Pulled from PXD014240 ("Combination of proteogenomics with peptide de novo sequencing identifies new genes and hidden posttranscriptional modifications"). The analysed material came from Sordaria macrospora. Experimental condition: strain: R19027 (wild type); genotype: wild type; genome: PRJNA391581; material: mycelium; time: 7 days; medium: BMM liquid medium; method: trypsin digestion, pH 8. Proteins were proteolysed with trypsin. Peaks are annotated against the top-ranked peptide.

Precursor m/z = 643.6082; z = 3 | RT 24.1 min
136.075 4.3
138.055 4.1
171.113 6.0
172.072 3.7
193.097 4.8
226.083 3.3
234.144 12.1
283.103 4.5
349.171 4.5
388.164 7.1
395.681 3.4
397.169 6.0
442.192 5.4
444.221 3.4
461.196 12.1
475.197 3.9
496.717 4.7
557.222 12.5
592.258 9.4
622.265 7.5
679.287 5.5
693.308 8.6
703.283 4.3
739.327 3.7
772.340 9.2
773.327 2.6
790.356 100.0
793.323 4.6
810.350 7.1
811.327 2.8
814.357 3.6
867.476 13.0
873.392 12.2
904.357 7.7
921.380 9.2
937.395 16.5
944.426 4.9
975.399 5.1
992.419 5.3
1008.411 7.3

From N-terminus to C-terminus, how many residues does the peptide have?
The peptide is 18 residues long.

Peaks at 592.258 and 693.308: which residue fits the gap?
Observed 101.050, residue mass 101.048, matched to threonine (T).

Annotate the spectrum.
234.14 is y2 +SK | 349.17 is y3 +D | 592.26 is y5 +NE | 693.31 is y6 +T | 790.36 is y7 +P | 395.68 is y7(2+) | 937.40 is y8 +M(ox) | 1008.41 is y9 +A | 171.11 is b2 +IG | 388.16 is b4 +GC(cam) | 475.20 is b5 +S | 622.27 is b6 +F | 679.29 is b7 +G | 793.32 is b8 +N | 921.38 is b9 +Q | 992.42 is b10 +A | 461.20 is y4-NH3 | 772.34 is y7-H2O | 773.33 is y7-NH3 | 873.39 is y8-CH4SO | 944.43 is y9-CH4SO | 904.36 is b9-NH3 | 975.40 is b10-NH3 | 172.07 is int GN | 442.19 is int PTNE | 557.22 is int PTNED

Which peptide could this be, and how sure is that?
- IGGC(cam)SFGNQAM(ox)PTNEDSK | confident, 99%

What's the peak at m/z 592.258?
At m/z 592.258 the ion is y5, which denotes the last 5 residues (NEDSK), charge 1+.